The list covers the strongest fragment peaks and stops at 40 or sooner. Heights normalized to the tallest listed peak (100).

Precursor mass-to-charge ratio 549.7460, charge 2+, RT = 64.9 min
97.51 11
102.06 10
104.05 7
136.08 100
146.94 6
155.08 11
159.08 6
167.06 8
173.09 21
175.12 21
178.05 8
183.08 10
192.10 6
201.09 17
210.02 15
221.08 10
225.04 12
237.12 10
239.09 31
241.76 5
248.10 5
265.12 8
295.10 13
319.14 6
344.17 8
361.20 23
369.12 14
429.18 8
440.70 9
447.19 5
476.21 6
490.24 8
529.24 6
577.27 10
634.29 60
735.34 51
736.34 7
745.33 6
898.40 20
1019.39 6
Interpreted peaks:
ion	m/z
y1 +R	175.12
y2 +W	361.20
y3 +E	490.24
y4 +S	577.27
y5 +G	634.29
y6 +T	735.34
y7 +Y	898.40
b2 +EA	201.09
y2-NH3	344.17
y7-H2O^2+	440.70
b2-H2O	183.08
b4-H2O	447.19
a1	102.06
a2	173.09
int(TG)	159.08
int(YT-CO)	237.12
int(YT)	265.12
Imm-Y	136.08
Candidates:
  EAYTGSEWR [near certain]
Monoisotopic mass: 1097.4778 Da; Precursor mass error: -0.3 ppm; Matched intensity: 66%; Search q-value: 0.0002; Observed mass: 1097.477 Da

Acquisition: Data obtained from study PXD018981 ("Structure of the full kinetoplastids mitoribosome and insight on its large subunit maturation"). Species in the dataset: Leishmania tarentolae and Trypanosoma cruzi cruzi. Enzyme used for proteolysis: trypsin. Acquired on Q Exactive.